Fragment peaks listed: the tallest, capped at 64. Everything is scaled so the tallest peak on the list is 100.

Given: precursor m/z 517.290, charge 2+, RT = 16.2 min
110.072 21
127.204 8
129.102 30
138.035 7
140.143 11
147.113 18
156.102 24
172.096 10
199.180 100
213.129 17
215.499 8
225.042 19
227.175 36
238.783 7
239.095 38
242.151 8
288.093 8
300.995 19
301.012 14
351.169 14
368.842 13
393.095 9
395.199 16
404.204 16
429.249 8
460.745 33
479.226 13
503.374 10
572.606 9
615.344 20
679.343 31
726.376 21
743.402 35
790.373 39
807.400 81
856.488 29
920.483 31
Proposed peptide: ILQK[Lactyl]QGM[Oxidation]K
Confidence: 90%
Other candidates: n/a
Formula: C44H80N12O14S | Calculated monoisotopic mass: 1032.5638 Da | Bond coverage: 6 of 7 | Measured neutral mass: 1032.565 Da | Residues the ladder does not order: G6-M7
Fragment assignments: a2 = 199.180, y6 = 807.400, y6-NH3 = 790.373, b2 = 227.175, y6-CH4SO = 743.402, y7^2 = 460.745, y7 = 920.483, y5 = 679.343, y1-H2O = 129.102, y7-CH4SO = 856.488, y5-CH4SO = 615.344, y1 = 147.113, y6^2 = 404.204, y3 = 351.169, y4 = 479.226, internal-LQ = 242.151

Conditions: The sample comes from Frankliniella sp. BIOUG14947-G11. Conditions of this sample: material: whole insect; extract: anti-lactyllysine immunoaffinity enrichment. The proteins were cleaved with trypsin. MS/MS on Q Exactive HF, fragmentation by HCD.